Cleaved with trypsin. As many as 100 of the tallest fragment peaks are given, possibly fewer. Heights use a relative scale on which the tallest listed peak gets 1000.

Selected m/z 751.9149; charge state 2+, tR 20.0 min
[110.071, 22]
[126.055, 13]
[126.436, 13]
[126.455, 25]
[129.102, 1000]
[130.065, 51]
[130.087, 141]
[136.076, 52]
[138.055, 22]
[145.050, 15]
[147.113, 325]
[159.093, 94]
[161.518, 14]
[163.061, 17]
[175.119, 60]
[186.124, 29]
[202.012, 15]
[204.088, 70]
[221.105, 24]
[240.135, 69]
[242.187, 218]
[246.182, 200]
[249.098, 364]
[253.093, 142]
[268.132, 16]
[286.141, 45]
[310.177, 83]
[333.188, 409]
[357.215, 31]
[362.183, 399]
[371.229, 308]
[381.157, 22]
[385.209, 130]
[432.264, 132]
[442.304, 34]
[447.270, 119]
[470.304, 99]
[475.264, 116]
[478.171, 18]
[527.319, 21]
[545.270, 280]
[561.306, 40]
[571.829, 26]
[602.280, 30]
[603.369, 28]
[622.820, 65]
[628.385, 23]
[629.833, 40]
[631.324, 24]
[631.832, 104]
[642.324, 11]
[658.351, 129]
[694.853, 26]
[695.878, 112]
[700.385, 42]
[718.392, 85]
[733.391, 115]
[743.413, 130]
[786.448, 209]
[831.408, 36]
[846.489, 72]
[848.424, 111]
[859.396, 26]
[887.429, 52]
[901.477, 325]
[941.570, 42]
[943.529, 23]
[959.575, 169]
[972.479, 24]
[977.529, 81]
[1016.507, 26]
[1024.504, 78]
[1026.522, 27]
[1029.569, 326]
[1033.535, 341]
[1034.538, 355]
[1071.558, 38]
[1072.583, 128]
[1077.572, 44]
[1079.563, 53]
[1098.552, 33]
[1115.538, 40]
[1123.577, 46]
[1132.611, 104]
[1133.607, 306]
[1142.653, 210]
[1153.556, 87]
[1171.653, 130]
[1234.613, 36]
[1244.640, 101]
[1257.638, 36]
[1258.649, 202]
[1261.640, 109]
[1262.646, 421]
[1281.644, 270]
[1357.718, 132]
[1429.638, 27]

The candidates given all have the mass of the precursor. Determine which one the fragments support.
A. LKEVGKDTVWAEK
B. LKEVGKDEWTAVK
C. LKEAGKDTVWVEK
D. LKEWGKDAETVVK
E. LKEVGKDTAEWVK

Option E.

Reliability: confident
Ions assigned: [(147.11, "y1"), (246.18, "y2"), (432.26, "y3"), (561.31, "y4"), (733.39, "y6"), (848.42, "y7"), (1033.54, "y9"), (1132.61, "y10"), (1261.64, "y11"), (631.32, "y11^2"), (242.19, "b2"), (371.23, "b3"), (470.30, "b4"), (527.32, "b5"), (1071.56, "b10"), (1257.64, "b11"), (129.10, "y1-H2O"), (130.09, "y1-NH3"), (1016.51, "y9-NH3"), (1244.64, "y11-NH3"), (622.82, "y11-NH3^2"), (442.30, "a4"), (743.41, "p-NH3^2"), (268.13, "int EVG-H2O"), (286.14, "int EVG"), (357.22, "int KEV"), (159.09, "W immonium"), (1034.54, "y9 M+1")]